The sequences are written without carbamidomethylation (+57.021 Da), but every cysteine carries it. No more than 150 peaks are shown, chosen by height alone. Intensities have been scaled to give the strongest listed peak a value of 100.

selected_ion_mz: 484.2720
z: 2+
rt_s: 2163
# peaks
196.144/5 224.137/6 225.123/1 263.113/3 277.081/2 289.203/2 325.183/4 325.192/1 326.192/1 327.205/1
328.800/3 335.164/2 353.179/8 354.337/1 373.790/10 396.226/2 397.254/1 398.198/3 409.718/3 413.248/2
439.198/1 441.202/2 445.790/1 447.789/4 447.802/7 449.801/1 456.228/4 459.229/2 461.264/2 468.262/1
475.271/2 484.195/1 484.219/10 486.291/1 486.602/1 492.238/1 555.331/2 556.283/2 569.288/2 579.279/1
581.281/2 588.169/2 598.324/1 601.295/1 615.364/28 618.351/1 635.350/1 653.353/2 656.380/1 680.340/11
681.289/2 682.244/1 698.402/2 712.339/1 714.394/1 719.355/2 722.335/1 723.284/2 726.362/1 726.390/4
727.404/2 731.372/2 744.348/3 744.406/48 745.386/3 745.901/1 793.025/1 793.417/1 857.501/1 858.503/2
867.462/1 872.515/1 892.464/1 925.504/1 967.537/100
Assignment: not identified

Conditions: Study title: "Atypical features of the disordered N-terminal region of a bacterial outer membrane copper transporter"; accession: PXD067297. Organism: Caulobacter vibrioides NA1000. Experimental condition: strain: NA1000; medium: PYE. Protein cleavage by trypsin. Mass spectrometer: timsTOF Pro.